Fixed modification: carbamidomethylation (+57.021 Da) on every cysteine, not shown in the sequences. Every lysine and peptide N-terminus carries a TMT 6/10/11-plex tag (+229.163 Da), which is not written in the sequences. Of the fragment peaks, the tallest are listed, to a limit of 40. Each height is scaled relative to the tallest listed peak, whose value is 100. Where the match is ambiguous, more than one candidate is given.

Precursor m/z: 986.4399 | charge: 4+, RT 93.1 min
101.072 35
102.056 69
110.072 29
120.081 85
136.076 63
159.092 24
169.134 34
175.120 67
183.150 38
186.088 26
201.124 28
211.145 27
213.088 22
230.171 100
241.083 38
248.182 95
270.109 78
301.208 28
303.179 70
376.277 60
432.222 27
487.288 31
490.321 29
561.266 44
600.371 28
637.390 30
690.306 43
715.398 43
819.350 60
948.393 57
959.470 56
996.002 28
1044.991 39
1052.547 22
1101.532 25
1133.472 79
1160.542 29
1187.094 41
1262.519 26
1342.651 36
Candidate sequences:
1. AWLDEDSNLS(ph)PS(ph)PLRDLPGDLEGQEEEEEQR, fairly high, 95%
Modifications: phosphorylation on S10 and phosphorylation on S12
Formula: C157[13C]4H251N42[15N]O68P2
Theoretical neutral mass: 3941.7084 Da
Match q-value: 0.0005
Neutral mass: 3941.730 Da
Marked peaks: {"Imm-Q": 101.072, "Imm-E": 102.056, "Imm-W": 159.092, "y1": 175.120, "int(PL-CO)": 183.150, "int(GQ)": 186.088, "int(PL)": 211.145, "tag ion": 230.171, "int(PGD)": 270.109, "b1": 301.208, "y2": 303.179, "y3": 432.222, "b2": 487.288, "y4": 561.266, "b3": 600.371, "y5": 690.306, "b4": 715.398, "y6": 819.350, "y7": 948.393, "b6": 959.470, "y9": 1133.472, "b8": 1160.542, "y10": 1262.519, "b10-H3PO4": 1342.651}

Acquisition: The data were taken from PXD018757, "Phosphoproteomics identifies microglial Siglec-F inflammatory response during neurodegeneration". Sample species: Mus musculus. Recorded for this sample: method: TMT labelled, phosphopeptide enrichment, LC-MS/MS. The peptides come from proteins digested with trypsin. Fragmented using HCD.